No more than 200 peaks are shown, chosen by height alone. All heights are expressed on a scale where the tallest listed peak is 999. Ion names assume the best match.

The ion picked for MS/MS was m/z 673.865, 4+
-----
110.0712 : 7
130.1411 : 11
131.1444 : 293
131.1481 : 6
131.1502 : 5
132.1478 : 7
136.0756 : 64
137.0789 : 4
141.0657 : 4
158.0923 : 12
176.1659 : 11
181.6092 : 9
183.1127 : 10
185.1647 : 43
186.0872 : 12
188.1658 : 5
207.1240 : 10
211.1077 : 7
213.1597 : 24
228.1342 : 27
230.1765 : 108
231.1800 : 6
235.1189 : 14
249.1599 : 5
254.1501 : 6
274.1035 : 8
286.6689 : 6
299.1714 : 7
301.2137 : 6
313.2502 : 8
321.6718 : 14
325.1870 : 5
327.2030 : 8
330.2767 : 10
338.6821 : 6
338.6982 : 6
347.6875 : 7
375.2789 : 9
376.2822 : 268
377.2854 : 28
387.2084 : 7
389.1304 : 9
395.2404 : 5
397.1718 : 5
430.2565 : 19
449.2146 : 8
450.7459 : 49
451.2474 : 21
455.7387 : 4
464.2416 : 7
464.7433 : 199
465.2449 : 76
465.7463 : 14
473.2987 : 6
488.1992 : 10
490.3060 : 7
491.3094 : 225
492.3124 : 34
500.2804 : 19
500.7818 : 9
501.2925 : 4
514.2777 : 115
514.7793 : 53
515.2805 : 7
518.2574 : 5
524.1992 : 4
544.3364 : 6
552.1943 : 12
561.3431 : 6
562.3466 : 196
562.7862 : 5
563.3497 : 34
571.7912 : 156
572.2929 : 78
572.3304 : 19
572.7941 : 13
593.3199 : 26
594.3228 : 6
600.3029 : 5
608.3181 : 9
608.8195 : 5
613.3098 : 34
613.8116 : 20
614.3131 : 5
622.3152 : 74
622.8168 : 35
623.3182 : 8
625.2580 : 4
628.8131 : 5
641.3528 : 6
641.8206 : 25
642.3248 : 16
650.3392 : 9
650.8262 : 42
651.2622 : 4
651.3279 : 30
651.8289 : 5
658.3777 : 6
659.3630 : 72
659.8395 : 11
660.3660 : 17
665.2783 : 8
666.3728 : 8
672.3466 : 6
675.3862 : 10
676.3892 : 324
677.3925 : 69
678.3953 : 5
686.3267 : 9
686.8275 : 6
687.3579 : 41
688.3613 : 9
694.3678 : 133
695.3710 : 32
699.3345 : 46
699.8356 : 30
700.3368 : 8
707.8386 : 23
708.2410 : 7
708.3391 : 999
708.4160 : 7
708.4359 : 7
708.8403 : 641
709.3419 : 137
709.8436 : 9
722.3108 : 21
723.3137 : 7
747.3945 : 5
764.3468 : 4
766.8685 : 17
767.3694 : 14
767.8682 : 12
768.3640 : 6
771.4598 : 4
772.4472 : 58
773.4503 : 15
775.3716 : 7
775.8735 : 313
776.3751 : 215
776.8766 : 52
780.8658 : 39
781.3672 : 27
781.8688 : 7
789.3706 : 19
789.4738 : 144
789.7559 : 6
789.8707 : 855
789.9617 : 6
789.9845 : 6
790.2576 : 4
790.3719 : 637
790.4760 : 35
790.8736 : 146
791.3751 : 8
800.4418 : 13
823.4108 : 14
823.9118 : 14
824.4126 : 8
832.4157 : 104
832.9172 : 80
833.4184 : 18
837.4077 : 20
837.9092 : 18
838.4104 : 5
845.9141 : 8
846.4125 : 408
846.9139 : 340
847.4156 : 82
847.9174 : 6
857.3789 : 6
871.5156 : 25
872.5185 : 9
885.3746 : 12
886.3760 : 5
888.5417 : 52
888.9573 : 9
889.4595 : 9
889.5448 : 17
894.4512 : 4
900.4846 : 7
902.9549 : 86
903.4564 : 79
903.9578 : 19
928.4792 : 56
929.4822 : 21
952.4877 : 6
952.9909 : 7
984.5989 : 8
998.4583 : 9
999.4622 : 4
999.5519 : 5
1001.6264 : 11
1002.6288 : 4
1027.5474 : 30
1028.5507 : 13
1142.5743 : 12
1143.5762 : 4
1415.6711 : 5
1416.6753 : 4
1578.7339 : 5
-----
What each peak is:
* 110.07 = immonium H
* 130.14 = reporter
* 131.14 = reporter
* 131.15 = reporter
* 131.15 = reporter
* 132.15 = reporter iso1
* 136.08 = immonium Y
* 137.08 = immonium Y iso1
* 158.09 = internal NA-CO
* 185.16 = internal IV-CO
* 186.09 = internal NA
* 207.12 = internal PH-CO
* 213.16 = internal IV
* 228.13 = internal LN
* 235.12 = internal PH
* 274.10 = internal DTG
* 299.17 = internal LNA
* 301.21 = b1
* 327.20 = internal VLN
* 338.70 = y4++
* 376.28 = y1
* 377.29 = y1 iso1
* 389.13 = internal DTGD
* 395.24 = y5++
* 430.26 = b2
* 449.21 = internal PHVD
* 455.74 = b6-H2O++
* 464.74 = b6++
* 465.24 = b6++ iso1
* 465.75 = b6++ iso2
* 473.30 = y2-H2O
* 491.31 = y2
* 492.31 = y2 iso1
* 514.28 = b7++
* 514.78 = b7++ iso1
* 515.28 = b7++ iso2
* 544.34 = y3-H2O
* 562.35 = y3
* 562.79 = b8-H2O++
* 563.35 = y3 iso1
* 571.79 = b8++
* 572.29 = b8++ iso1
* 572.79 = b8++ iso2
* 593.32 = b3
* 594.32 = b3 iso1
* 613.31 = b9-H2O++
* 613.81 = b9-H2O++ iso1
* 614.31 = b9-H2O++ iso2
* 622.32 = b9++
* 622.82 = b9++ iso1
* 623.32 = b9++ iso2
* 641.82 = b10-H2O++
* 642.32 = b10-H2O++ iso1
* 650.83 = b10++
* 651.33 = b10++ iso1
* 651.83 = b10++ iso2
* 658.38 = y4-H2O
* 659.36 = y4-NH3
* 660.37 = y4-NH3 iso1
* 666.37 = a4
* 676.39 = y4
* 677.39 = y4 iso1
* 678.40 = y4 iso2
* 694.37 = b4
* 695.37 = b4 iso1
* 699.33 = b11-H2O++
* 699.84 = b11-H2O++ iso1
* 700.34 = b11-H2O++ iso2
* 708.34 = b11++
* 708.84 = b11++ iso1
* 709.34 = b11++ iso2
* 709.84 = b11++ iso3
* 771.46 = y5-H2O
* 772.45 = y5-NH3
* 773.45 = y5-NH3 iso1
* 780.87 = b12-H2O++
* 781.37 = b12-H2O++ iso1
* 781.87 = b12-H2O++ iso2
* 789.47 = y5
* 789.87 = b12++
* 837.41 = b13-H2O++
* 837.91 = b13-H2O++ iso1
* 838.41 = b13-H2O++ iso2
* 846.41 = b13++
* 846.91 = b13++ iso1
* 847.42 = b13++ iso2
* 847.92 = b13++ iso3
* 871.52 = y6-NH3
* 872.52 = y6-NH3 iso1
* 888.54 = y6
* 889.54 = y6 iso1
* 900.48 = a6
* 902.95 = b14++
* 903.46 = b14++ iso1
* 903.96 = b14++ iso2
* 928.48 = b6
* 929.48 = b6 iso1
* 952.49 = b15++
* 952.99 = b15++ iso1
* 984.60 = y7-NH3
* 999.55 = a7
* 1001.63 = y7
* 1002.63 = y7 iso1
* 1027.55 = b7
* 1028.55 = b7 iso1
* 1142.57 = b8
* 1143.58 = b8 iso1
* 1415.67 = b11
* 1416.68 = b11 iso1
* 1578.73 = b12
Top hit: [+229.1629]-AEYTPHVDTGDYIIVLNADK[+229.1629] (confidence 0.99)
Modified residues: a TMT 6/10/11-plex tag on the N-terminus and a TMT 6/10/11-plex tag on K20
Backbone bonds with an ion: 18 of 19
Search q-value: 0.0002
Source protein: Large ribosomal subunit protein uL13 (rplM, P0AA12)
Organism: Escherichia coli
Residues the ladder does not order: P5-H6

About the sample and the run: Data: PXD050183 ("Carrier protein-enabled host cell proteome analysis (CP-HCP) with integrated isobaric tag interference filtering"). The material is from Escherichia coli. The sample: strain: DH5-alpha; material: cell lysate digest; medium: LB broth. The protease here was trypsin. Instrument used: Orbitrap Fusion. Fragmentation used: HCD.